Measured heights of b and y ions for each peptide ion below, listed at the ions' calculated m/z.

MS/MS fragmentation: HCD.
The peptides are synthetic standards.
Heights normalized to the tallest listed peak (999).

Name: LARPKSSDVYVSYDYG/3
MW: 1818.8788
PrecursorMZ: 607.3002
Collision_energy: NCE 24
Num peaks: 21
185.128 225 b2
239.103 286 y2
341.230 37 b3
354.130 21 y3
370.724 5 b7++
428.238 9 b8++
438.282 10 b4
477.772 27 b9++
559.304 94 b10++
566.377 7 b5
604.225 5 y5
608.838 248 b11++
652.354 147 b12++
733.886 43 b13++
740.441 50 b7
791.399 999 b14++
855.468 14 b8
872.931 6 b15++
954.537 20 b9
1117.600 16 b10
1216.668 6 b11

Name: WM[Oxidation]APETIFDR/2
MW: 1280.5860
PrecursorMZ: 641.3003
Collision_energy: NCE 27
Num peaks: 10
175.119 90 y1
334.122 432 b2
405.159 268 b3
437.214 93 y3
439.224 95 y7++
474.743 37 y8++
651.346 78 y5
877.441 844 y7
948.479 999 y8
1095.514 103 y9

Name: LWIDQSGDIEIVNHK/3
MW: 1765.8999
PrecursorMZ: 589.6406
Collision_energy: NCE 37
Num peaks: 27
147.113 134 y1
284.172 476 y2
300.171 999 b2
305.687 22 y5++
370.208 11 y6++
398.215 592 y3
413.255 38 b3
426.751 25 y7++
484.264 15 y8++
497.283 543 y4
512.775 18 y9++
528.282 63 b4
556.291 38 y10++
610.367 506 y5
620.320 13 y11++
656.340 38 b5
677.833 52 y12++
734.376 18 y13++
739.410 612 y6
743.372 15 b6
852.494 222 y7
915.421 44 b8
967.521 120 y8
1024.542 244 y9
1111.574 315 y10
1239.633 26 y11
1354.660 91 y12

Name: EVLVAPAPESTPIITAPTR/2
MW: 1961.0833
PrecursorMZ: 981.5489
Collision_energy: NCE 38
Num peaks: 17
175.119 188 y1
229.118 770 b2
342.202 591 b3
373.219 134 y3
441.271 125 b4
444.257 110 y4
545.304 154 y5
641.854 56 y12++
658.388 100 y6
868.525 603 y8
969.573 129 y9
1056.605 283 y10
1185.647 44 y11
1282.700 496 y12
1353.737 129 y13
1450.790 999 y14
1521.827 192 y15

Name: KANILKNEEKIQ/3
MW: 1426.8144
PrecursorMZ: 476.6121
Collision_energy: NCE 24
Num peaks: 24
147.076 403 y1
200.139 72 b2
260.160 97 y2
334.726 33 b6++
380.695 255 y6++
388.255 63 y3
391.748 107 b7++
427.266 194 b4
444.743 206 y7++
456.269 152 b8++
501.285 170 y8++
517.298 251 y4
520.790 57 b9++
540.350 364 b5
557.827 72 y9++
584.838 161 b10++
614.848 476 y10++
641.380 365 b11++
646.341 197 y5
650.367 999 y11++
668.445 248 b6
760.384 292 y6
888.479 48 y7
1001.563 21 y8

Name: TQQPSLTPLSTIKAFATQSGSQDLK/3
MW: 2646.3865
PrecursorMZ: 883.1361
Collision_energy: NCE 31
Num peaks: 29
147.113 50 y1
230.114 999 b2
260.197 128 y2
358.172 371 b3
375.224 54 y3
590.314 30 y5
647.336 73 y6
690.859 22 y13++
734.368 119 y7
756.389 24 b7
841.441 50 y16++
862.427 77 y8
946.510 452 y18++
963.474 136 y9
997.034 150 y19++
1034.511 134 y10
1053.557 35 b10
1053.576 35 y20++
1097.092 71 y21++
1137.092 110 b22++
1145.618 947 y22++
1181.580 106 y11
1209.647 44 y23++
1252.617 163 y12
1380.712 99 y13
1493.796 41 y14
1594.844 29 y15
1681.875 27 y16
1892.012 56 y18

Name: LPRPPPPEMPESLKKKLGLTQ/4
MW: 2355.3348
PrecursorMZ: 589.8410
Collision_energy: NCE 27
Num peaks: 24
147.076 312 y1
211.144 44 b2
232.653 329 b4++
281.179 511 b5++
329.705 237 b6++
330.208 67 y6++
367.245 40 b3
378.232 18 b7++
442.753 119 b8++
447.942 28 y12+++
464.298 166 b4
508.273 58 b9++
558.361 53 y10++
566.987 44 y15+++
671.409 382 y12++
716.073 59 y19+++
736.929 244 y13++
737.429 269 b20+++
748.424 513 y20+++
801.450 226 y14++
849.474 37 b15++
849.977 999 y15++
884.499 92 b8
898.503 97 y16++

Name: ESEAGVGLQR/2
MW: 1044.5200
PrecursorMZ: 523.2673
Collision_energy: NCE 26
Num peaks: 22
175.119 59 y1
217.082 76 b2
286.679 9 y5++
303.178 101 y2
315.190 9 y6++
346.124 72 b3
350.709 33 y7++
415.230 19 y8++
416.262 67 y3
417.162 28 b4
458.746 17 y9++
473.283 999 y4
474.183 22 b5
572.352 169 y5
573.251 24 b6
629.373 619 y6
630.273 3 b7
700.410 292 y7
743.357 3 b8
829.453 108 y8
871.416 3 b9
916.485 18 y9